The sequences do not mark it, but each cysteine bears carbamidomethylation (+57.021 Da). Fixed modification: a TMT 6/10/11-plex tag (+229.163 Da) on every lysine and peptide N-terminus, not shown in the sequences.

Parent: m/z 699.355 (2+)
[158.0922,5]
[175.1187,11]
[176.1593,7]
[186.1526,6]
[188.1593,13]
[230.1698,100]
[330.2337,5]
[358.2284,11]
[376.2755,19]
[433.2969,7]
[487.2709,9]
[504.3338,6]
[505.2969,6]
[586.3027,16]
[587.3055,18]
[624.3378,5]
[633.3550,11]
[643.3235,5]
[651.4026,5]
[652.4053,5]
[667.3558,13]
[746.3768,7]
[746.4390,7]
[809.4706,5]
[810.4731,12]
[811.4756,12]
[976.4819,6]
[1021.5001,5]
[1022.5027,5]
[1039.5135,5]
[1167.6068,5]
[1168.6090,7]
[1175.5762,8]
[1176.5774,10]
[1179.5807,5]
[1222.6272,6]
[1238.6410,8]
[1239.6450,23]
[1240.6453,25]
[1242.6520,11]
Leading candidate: QFQLM[+15.9949]ENSR
Match confidence: 90%
Alternative assignments: none
Calculated mass: 1396.6972 Da; Cleavages seen: 5 of 8; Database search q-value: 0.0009; Observed mass: 1396.695 Da
Peak labels: y1-17 (158.0922), y1 (175.1187), whole tag (230.1698), a1 (330.2337), b1 (358.2284), b2 (505.2969), b3 (633.3550), precursor-64^2+ (667.3558), b4 (746.4390), y8-64 (976.4819)

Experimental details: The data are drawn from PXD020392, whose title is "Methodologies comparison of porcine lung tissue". Organism(s): Sus scrofa domesticus. The sample: material: lung tissue; tmt mix: control and hydrogen sulfide inhalation lung samples; fraction: fraction 4. Digested with trypsin. These are HCD spectra acquired on Orbitrap Fusion Lumos.